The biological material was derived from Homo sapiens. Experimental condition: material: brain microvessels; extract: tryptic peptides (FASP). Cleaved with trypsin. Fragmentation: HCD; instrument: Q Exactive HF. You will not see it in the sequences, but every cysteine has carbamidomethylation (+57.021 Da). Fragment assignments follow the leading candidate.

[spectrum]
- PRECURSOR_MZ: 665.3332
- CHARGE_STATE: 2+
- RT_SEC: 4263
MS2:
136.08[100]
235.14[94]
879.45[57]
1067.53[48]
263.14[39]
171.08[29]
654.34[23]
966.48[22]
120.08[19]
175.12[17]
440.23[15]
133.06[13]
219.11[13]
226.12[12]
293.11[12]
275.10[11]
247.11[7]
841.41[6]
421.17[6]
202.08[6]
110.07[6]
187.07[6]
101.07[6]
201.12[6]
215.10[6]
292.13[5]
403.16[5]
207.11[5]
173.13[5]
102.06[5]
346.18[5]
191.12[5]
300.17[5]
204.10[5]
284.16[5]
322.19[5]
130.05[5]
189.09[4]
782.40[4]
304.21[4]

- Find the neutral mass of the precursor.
  Multiplying (m/z − 1.00728) by 2 gives a neutral mass of 1328.652 Da.

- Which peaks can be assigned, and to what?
  175.12 = y1; 322.19 = y2; 654.34 = y5; 782.40 = y6; 879.45 = y7; 440.23 = y7^2+; 966.48 = y8; 1067.53 = y9; 263.14 = b2; 346.18 = b3-18; 235.14 = a2; 171.08 = int(TS-18); 173.13 = int(VT-28); 189.09 = int(TS); 201.12 = int(VT); 226.12 = int(PQ); 101.07 = imm(Q); 120.08 = imm(F); 136.08 = imm(Y)

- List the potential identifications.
  YVTSPQGFQFR
Est. probability: 99%
Could also be: none

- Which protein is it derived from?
  Basement membrane-specific heparan sulfate proteoglycan core protein (HSPG2, P98160), residues 177 to 187.